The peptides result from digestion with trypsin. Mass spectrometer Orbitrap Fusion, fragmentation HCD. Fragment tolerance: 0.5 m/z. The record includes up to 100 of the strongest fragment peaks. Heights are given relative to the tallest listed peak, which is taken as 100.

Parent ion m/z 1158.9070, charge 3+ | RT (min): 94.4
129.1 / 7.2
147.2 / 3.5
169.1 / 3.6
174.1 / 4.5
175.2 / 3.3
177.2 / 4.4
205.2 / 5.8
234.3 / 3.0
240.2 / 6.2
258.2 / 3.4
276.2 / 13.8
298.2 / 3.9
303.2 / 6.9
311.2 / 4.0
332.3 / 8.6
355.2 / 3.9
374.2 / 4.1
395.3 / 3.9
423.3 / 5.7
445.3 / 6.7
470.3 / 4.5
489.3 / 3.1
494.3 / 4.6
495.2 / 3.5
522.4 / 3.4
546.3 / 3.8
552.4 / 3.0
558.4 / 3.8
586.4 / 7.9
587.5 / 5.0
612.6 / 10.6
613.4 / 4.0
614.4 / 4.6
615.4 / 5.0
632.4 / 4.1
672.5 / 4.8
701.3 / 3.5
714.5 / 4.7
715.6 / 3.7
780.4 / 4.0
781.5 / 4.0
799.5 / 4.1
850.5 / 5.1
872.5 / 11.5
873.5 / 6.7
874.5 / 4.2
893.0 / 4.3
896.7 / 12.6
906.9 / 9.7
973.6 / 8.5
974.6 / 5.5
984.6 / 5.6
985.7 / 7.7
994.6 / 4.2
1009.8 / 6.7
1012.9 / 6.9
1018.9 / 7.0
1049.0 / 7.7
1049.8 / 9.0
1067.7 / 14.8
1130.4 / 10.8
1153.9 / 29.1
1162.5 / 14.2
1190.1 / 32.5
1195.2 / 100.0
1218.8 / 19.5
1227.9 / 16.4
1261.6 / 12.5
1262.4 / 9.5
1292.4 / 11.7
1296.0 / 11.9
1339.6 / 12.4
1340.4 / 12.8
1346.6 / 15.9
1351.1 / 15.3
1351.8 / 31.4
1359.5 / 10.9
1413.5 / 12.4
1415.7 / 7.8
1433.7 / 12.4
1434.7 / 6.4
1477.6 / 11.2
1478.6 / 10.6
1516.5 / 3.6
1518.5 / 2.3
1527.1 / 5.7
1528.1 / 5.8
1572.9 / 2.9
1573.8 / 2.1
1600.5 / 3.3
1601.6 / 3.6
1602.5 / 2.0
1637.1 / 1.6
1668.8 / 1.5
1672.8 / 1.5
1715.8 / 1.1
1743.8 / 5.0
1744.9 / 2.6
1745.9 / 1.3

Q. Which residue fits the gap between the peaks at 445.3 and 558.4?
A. Gap: 113.1 | Match: leucine or isoleucine (L/I) | Residue mass: 113.1

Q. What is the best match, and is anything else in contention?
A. GFAFVEFSHLQDATRWMEANQHSLNILGQK, 99%

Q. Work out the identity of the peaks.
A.
147.2 y1
177.2 a2
205.2 b2
276.2 b3
332.3 y3
423.3 b4
445.3 y4
522.4 b5
558.4 y5
672.5 y6
872.5 y8
873.5 y8+i
1009.8 y9
1067.7 b28^3 or y27^3
1296.0 y22^2
1339.6 y23^2
1433.7 y13-H2O
1477.6 y25^2
1600.5 y27^2

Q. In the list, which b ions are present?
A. b2, b3, b4 and b5.

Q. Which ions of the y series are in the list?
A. y1, y3, y4, y5, y6, y8, y9, y22, y23, y25 and y27.

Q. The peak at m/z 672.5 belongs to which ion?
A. At m/z 672.5: y6, corresponding to the last 6 residues (NILGQK), charge 1+.